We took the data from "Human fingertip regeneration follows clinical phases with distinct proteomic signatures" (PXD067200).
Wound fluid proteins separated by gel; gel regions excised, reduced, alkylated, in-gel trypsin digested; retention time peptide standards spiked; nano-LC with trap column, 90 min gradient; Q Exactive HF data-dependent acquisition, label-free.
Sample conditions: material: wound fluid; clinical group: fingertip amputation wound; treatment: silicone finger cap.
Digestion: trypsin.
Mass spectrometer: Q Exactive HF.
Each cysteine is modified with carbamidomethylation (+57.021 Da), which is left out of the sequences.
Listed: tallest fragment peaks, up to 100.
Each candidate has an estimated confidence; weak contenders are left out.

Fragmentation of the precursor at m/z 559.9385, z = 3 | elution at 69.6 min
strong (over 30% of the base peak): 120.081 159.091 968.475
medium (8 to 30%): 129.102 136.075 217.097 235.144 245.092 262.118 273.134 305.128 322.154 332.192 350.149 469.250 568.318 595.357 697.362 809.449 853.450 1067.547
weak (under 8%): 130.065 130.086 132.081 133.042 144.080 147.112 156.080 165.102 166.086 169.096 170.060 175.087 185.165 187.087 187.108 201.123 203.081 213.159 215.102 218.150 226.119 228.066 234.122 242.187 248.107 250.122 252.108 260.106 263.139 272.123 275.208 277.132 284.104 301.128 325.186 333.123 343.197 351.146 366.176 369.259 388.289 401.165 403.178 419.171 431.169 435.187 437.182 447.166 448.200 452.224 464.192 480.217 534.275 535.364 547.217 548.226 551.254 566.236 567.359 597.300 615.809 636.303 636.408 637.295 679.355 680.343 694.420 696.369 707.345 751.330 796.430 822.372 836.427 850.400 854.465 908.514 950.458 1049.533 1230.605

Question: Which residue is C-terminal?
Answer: Lysine (K)

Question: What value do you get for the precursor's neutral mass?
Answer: From (m/z − 1.00728) × 3 we get 1676.794 Da.

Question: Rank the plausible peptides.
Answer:
  FNWYVDGVEVHNAK	high, 99%

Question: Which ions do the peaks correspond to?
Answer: 120.081 -> Imm-F, 129.102 -> y1-H2O, 130.086 -> y1-NH3, 136.075 -> Imm-Y, 147.112 -> y1, 159.091 -> Imm-W, 187.108 -> internal VD-CO, 201.123 -> y2-NH3, 215.102 -> internal VD, 218.150 -> y2, 234.122 -> a2, 235.144 -> internal YV-CO, 245.092 -> b2-NH3, 252.108 -> internal HN, 262.118 -> b2, 263.139 -> internal YV, 272.123 -> internal VDG, 273.134 -> internal NW-CO, 301.128 -> internal NW, 322.154 -> internal WY-CO, 332.192 -> y3, 350.149 -> internal WY, 366.176 -> internal EVH, 401.165 -> internal DGVE, 431.169 -> b3-NH3, 435.187 -> internal YVDG, 448.200 -> b3, 452.224 -> y4-NH3, 464.192 -> internal NWY, 469.250 -> y4, 480.217 -> internal EVHN, 534.275 -> y10++, 568.318 -> y5, 615.809 -> y11++, 679.355 -> y6-H2O, 697.362 -> y6, 796.430 -> y7, 836.427 -> y8-NH3, 853.450 -> y8, 950.458 -> y9-H2O, 968.475 -> y9, 1049.533 -> y10-H2O, 1067.547 -> y10, 1230.605 -> y11

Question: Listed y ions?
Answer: y1, y2, y3, y4, y5, y6, y7, y8, y9, y10 and y11.

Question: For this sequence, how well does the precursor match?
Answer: The calculated m/z is 559.9388, so the error is -0.6 ppm.

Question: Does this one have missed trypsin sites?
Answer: Count: 0.

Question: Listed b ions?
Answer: b2 and b3.